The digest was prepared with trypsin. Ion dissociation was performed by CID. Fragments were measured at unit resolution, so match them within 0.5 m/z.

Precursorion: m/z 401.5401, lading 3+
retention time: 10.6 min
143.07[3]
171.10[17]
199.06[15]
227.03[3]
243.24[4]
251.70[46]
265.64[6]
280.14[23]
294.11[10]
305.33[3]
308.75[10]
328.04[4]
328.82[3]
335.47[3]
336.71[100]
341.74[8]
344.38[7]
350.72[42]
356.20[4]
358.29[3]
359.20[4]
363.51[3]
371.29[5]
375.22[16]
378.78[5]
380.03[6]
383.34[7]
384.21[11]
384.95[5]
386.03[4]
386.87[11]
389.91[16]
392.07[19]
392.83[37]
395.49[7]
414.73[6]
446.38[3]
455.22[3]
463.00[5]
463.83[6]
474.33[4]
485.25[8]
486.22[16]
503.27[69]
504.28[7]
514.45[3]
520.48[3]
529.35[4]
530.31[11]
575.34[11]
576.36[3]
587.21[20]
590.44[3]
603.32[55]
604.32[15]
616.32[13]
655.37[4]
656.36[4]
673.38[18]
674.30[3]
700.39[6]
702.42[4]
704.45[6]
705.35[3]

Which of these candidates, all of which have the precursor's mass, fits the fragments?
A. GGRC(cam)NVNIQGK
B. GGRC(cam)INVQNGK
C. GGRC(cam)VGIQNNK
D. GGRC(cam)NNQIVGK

C, GGRC(cam)VGIQNNK.

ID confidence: confident, 99%
Marked peaks:
b5^2: 265.64
b6^2: 294.11
y5^2: 308.75
b7-H2O^2: 341.74
b7^2: 350.72
y3: 375.22
y7^2: 386.87
b8^2: 414.73
y4-H2O: 485.25
y4-NH3: 486.22
y4: 503.27
y4 iso1: 504.28
b5: 530.31
b6: 587.21
y5: 616.32
y6: 673.38
y6 iso1: 674.30
b7: 700.39